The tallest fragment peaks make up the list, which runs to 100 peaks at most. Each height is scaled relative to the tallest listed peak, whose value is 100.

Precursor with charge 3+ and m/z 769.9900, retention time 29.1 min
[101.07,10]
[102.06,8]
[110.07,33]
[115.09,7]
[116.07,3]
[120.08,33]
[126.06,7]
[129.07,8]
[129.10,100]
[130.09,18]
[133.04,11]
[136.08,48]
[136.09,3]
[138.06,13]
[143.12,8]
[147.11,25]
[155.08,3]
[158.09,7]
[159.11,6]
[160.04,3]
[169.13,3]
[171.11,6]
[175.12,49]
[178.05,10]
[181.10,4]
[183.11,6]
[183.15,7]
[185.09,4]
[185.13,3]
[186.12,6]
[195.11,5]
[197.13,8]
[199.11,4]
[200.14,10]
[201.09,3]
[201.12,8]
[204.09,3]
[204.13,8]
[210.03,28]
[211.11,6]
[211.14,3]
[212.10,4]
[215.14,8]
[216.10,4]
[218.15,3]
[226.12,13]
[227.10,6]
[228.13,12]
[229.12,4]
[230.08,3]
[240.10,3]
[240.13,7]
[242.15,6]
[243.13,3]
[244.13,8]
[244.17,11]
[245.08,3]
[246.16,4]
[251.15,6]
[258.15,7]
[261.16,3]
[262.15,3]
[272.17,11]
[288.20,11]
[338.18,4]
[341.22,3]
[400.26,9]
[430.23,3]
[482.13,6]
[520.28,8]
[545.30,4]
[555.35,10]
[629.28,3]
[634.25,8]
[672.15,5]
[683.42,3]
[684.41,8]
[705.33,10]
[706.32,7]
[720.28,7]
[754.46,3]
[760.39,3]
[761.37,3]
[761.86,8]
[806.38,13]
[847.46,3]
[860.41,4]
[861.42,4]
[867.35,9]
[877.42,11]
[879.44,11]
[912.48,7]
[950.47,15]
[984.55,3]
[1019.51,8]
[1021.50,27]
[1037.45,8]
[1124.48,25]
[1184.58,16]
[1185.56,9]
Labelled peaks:
  175.12 y(1)
  288.20 y(2)
  545.30 y(4)
  705.33 y(5)
  806.38 y(6)
  877.42 y(7)
  1037.45 y(8)
  1124.48 y(9)
  200.14 b(2)
  720.28 b(6)
  867.35 b(7)
  158.09 y(1)-NH3
  183.11 b(2)-NH3
  240.13 AVS-H2O internal
  258.15 AVS internal
  101.07 imm(Q)
  102.06 imm(E)
  120.08 imm(F)
  133.04 imm(C(cam))
Candidate peptides:
  KAC(cam)AEC(cam)FM(ox)AVSC(cam)ATC(cam)QEIR (99%)
PTMs: carbamidomethylation on C3, carbamidomethylation on C6, oxidation on M8, carbamidomethylation on C12 and carbamidomethylation on C15
Matched intensity: 26%
Bond coverage: 11 of 18
Protein match: Serine/threonine-protein phosphatase 4 regulatory subunit 1 (PPP4R1, Q8TF05)
Taxon: Homo sapiens
Order not fixed by the main ion series: K1-A2, C3-C6, M8-V10, Q16-E17

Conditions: Sample species: Homo sapiens. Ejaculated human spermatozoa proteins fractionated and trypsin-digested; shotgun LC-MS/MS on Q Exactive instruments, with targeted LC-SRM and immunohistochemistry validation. Sample conditions: material: ejaculated spermatozoa. Enzyme used for proteolysis: trypsin. The experiment used HCD for fragmentation.